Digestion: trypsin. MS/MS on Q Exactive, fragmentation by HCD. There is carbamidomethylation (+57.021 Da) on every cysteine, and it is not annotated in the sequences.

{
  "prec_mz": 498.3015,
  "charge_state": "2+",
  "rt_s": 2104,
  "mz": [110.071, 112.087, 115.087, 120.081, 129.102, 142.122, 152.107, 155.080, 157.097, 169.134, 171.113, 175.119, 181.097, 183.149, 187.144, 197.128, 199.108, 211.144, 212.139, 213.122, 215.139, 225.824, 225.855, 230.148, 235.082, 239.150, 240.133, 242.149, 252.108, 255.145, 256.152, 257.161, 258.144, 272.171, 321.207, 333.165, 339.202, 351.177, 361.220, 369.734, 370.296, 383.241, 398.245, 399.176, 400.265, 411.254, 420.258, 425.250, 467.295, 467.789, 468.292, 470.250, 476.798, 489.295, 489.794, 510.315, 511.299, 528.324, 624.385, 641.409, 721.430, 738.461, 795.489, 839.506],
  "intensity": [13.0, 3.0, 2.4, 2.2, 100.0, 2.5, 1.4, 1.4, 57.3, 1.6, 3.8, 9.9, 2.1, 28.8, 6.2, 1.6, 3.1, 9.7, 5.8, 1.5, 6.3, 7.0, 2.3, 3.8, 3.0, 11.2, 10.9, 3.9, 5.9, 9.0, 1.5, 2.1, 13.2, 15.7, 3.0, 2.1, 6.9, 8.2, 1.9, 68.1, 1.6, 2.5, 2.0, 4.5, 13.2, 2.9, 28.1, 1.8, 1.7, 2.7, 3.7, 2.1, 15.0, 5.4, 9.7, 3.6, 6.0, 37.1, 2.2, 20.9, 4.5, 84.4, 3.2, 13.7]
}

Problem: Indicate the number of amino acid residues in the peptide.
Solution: 8 residues long.

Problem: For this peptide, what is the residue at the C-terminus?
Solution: The residue is arginine (R).

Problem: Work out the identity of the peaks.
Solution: 129.10 [a1] | 738.46 [y6] | 369.73 [y6 2+] | 157.10 [b1] | 528.32 [y4] | 183.15 [int(PI-CO)] | 420.26 [y7 2+] | 641.41 [y5] | 272.17 [y2] | 839.51 [y7] | 400.27 [y3] | 258.14 [b2] | 240.13 [b2-H2O] | 175.12 [y1] | 211.14 [int(PI)] | 489.79 [precursor-NH3 2+] | 255.15 [y2-NH3] | 339.20 [int(PIQ)] | 511.30 [y4-NH3] | 489.30 [precursor-H2O 2+] | 721.43 [y6-NH3] | 242.15 [int(IQ)] | 230.15 [a2] | 171.11 [int(TP-CO)] | 510.32 [y4-H2O] | 199.11 [int(TP)] | 112.09 [R-NH3 immonium] | 321.21 [y5 2+] | 383.24 [y3-NH3] | 624.39 [y5-NH3] | 257.16 [int(QK)] | 181.10 [int(TP-H2O)] | 361.22 [y6-NH3 2+] | 467.30 [int(PIQK)] | 256.15 [y4-NH3 2+]

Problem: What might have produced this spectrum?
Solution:
  [Carbamyl]-ITPIQKPR (high, 90%)

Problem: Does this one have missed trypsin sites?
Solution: Missed sites: 0.

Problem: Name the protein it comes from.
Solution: SWI/SNF-related matrix-associated actin-dependent regulator of chromatin subfamily A member 4 (SMARCA4, P51532), residues 352 to 359.

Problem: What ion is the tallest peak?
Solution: The peak at m/z 129.102 comes from a1, that is, the first residue (I), charge 1+, minus CO.